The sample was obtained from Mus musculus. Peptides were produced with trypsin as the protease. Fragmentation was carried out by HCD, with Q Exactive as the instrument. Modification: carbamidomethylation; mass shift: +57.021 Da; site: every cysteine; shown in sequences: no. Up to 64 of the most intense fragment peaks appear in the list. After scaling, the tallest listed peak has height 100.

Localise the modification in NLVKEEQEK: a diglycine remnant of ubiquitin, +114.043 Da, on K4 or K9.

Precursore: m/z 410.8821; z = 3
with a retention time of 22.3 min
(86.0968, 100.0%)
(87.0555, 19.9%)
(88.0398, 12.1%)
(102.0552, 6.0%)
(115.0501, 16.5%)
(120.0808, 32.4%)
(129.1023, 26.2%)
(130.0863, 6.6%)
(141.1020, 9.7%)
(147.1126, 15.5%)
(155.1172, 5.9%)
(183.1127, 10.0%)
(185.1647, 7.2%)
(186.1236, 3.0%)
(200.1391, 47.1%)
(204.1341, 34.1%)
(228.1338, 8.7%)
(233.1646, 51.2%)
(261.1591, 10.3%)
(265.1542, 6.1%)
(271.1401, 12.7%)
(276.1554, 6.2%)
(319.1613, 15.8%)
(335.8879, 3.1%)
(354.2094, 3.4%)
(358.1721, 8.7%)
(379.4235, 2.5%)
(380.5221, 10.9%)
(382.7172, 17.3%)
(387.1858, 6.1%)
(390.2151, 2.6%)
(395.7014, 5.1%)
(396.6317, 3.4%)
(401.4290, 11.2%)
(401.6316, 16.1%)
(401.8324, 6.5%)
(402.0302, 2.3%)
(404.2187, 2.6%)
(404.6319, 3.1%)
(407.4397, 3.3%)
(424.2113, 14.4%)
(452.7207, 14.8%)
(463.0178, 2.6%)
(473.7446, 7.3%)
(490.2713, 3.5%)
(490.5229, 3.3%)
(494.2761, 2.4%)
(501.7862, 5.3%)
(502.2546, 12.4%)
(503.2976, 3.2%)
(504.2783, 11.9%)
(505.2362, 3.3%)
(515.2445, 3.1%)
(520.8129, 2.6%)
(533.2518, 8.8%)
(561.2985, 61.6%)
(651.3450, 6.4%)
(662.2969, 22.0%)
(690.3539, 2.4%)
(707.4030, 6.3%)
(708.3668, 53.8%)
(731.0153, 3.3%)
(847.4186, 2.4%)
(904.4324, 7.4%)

What is seen for y1 at 147.1126, y4 at 533.2518 and y5 at 662.2969 fits K4 and does not fit K9. The modification is located at K4, i.e. NLVK(gg)EEQEK.

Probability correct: 0.99
Assigned peaks: {"Imm-L/I": 86.0968, "a2": 200.1391, "y1-H2O": 129.1023, "y5": 662.2969, "a1": 87.0555, "y1": 147.1126, "y6 2+": 452.7207, "y7 2+": 502.2546, "y4": 533.2518, "b2": 228.1338, "y6": 904.4324, "y1-NH3": 130.0863, "y2": 276.1554, "y3-NH3": 387.1858, "Imm-E": 102.0552, "y4-H2O": 515.2445, "y3": 404.2187}